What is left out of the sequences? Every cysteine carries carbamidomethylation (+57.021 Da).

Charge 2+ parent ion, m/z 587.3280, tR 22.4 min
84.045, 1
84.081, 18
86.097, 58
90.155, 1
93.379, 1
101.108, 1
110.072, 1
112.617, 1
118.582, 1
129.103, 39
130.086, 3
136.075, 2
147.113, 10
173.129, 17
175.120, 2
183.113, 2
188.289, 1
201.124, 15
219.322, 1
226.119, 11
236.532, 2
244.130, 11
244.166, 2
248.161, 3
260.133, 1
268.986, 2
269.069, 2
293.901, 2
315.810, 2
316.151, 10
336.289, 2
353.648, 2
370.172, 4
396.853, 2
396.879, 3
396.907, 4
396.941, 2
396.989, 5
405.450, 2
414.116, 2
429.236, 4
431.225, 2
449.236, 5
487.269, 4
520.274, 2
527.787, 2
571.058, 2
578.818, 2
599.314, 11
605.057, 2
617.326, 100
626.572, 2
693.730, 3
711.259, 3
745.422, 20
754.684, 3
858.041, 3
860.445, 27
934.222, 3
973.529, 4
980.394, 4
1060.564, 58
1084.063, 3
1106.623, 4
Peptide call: ISLDKPASNTK, near certain, 99%
PTMs: none | Elemental formula: C50H88N14O18 | Error: +1.1 ppm | Share of listed intensity explained: 82% | Bond coverage: 9 of 10 | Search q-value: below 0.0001 | Source protein: Spermidine/putrescine import ATP-binding protein PotA (potA, A0AAF1DBD2) | Observed mass: 1172.641 Da | Residues the ladder does not order: S8-N9
Assignments: [(84.081, "K-NH3 immonium"), (86.097, "L/I immonium"), (101.108, "K immonium"), (129.103, "y1-H2O+"), (130.086, "y1-NH3+"), (147.113, "y1+"), (173.129, "a2+"), (183.113, "b2-H2O+"), (201.124, "b2+"), (244.130, "DK internal"), (248.161, "y2+"), (316.151, "SLD internal"), (370.172, "PASN internal"), (429.236, "b4+"), (431.225, "y4-H2O+"), (449.236, "y4+"), (487.269, "y9++"), (520.274, "y5+"), (578.818, "p-NH3++"), (599.314, "y6-H2O+"), (617.326, "y6+"), (745.422, "y7+"), (860.445, "y8+"), (973.529, "y9+"), (1060.564, "y10+")]

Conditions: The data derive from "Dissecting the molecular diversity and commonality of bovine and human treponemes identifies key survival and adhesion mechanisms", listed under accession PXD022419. Sample conditions: organism: Treponema phagedenis; material: cell pellet. The proteins had been digested by trypsin. The instrument in this experiment was Q Exactive.